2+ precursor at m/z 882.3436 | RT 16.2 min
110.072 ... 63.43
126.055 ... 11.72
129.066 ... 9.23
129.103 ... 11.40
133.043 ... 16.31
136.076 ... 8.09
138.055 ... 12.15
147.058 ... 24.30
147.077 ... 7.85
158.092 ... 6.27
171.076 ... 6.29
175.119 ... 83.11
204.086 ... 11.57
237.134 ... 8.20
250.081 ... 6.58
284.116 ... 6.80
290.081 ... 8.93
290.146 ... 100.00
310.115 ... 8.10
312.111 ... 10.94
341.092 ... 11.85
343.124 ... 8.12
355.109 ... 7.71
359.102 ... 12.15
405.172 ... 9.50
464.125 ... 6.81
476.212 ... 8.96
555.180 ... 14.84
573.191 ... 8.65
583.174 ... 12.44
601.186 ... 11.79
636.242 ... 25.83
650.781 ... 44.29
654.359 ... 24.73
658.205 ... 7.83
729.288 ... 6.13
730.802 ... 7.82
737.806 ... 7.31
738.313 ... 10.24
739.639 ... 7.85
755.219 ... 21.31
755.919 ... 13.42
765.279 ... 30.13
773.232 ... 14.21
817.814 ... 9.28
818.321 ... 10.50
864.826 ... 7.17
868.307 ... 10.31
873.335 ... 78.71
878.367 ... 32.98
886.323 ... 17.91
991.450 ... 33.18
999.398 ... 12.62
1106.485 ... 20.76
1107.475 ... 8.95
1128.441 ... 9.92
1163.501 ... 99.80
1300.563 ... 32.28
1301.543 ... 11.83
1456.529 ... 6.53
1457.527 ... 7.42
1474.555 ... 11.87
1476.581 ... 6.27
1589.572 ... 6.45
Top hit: E[Methyl]C[Carbamidomethyl]C[Carbamidomethyl]HGDLLEC[Carbamidomethyl]ADDR [0.90]
Modifications: methylation on E1, carbamidomethylation on C2, carbamidomethylation on C3 and carbamidomethylation on C10 | Calculated monoisotopic mass: 1762.6709 Da | Precursor error: +1.0 ppm | Bond coverage: 12 of 13 | Precursor neutral mass: 1762.673 Da | Order taken from the database: E1-C2
Annotated peaks: 290.146 is y2; 1163.501 is y10; 175.119 is y1; 873.335 is p-H2O++; 110.072 is imm H; 650.781 is y11++; 991.450 is y8; 878.367 is y7; 1300.563 is y11; 765.279 is y6; 636.242 is y5; 755.219 is b6-H2O; 1106.485 is y9; 886.323 is b7; 133.043 is imm C(cam); 773.232 is b6; 999.398 is b8; 583.174 is b4-H2O; 1474.555 is b12; 601.186 is b4; 868.307 is b7-H2O; 1128.441 is b9; 405.172 is y3; 476.212 is y4; 290.081 is internal EC[Carbamidomethyl]; 573.191 is a4; 310.115 is internal HGD; 658.205 is b5; 730.802 is y12++; 1457.527 is b12-H2O M+1; 464.125 is b3; 1456.529 is b12-H2O; 1589.572 is b13; 158.092 is y1-NH3

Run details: The protein sample was treated with trypsin for digestion. Instrument and fragmentation method: Q Exactive HF, HCD.